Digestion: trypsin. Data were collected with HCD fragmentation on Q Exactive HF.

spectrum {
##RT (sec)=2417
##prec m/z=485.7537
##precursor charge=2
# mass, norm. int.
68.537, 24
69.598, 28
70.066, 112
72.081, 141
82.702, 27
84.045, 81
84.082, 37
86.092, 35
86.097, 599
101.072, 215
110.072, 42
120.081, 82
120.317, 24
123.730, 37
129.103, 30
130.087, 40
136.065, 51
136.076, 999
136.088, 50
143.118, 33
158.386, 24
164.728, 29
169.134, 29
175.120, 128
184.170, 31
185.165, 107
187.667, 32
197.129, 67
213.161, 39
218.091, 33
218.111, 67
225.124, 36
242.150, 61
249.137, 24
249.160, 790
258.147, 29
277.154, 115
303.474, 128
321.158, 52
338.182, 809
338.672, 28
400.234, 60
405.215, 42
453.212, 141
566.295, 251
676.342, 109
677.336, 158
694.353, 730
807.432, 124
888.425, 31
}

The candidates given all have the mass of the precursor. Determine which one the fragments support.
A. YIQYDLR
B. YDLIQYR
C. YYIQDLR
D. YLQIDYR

Candidate D. The number of matched b and y ions is 6 for A, 3 for B, 2 for C and 8 for D.

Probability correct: 99%
Fragment matches:
- 84.045: imm(Q-NH3)
- 86.097: imm(L/I)
- 101.072: imm(Q)
- 136.076: imm(Y)
- 175.120: y1
- 242.150: LQ internal
- 249.160: a2
- 277.154: b2
- 321.158: y2-NH3
- 338.182: y2
- 338.672: y5-H2O++
- 405.215: b3
- 453.212: y3
- 566.295: y4
- 676.342: y5-H2O
- 677.336: y5-NH3
- 694.353: y5
- 807.432: y6